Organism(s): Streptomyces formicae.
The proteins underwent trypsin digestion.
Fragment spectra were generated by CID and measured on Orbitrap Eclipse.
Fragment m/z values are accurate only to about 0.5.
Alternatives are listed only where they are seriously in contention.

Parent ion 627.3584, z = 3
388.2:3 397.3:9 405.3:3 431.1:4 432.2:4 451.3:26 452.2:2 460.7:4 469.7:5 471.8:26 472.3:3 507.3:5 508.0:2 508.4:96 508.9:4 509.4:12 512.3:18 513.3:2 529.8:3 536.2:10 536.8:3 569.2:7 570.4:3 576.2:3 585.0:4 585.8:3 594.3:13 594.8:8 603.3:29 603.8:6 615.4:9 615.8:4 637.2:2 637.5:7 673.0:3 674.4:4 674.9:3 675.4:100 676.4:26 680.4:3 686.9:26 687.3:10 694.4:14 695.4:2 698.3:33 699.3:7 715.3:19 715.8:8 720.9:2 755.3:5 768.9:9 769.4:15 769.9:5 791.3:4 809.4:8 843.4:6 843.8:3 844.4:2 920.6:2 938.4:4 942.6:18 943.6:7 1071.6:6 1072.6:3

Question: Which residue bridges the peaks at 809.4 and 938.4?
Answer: With a residue mass of 129.0, glutamate (E) matches the gap of 129.0.

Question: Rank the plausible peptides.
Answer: [TMTpro]-GTLVPAVEDGEGK[TMTpro]
Confidence: 99%

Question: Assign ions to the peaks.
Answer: y1 = 451.3 | y1 isotope = 452.2 | y6++ = 469.7 | b7++ = 471.8 | y2 = 508.4 | b8++ = 536.2 | b9++ or y9-H2O++ = 594.3 | y9++ = 603.3 | b4 = 675.4 | b11++ = 686.9 | y4 = 694.4 | y4 isotope = 695.4 | b12++ = 715.3 | y5 = 809.4 | b6 = 843.4 | y6 = 938.4 | b7 = 942.6 | b7 isotope = 943.6 | b8 = 1071.6 | b8 isotope = 1072.6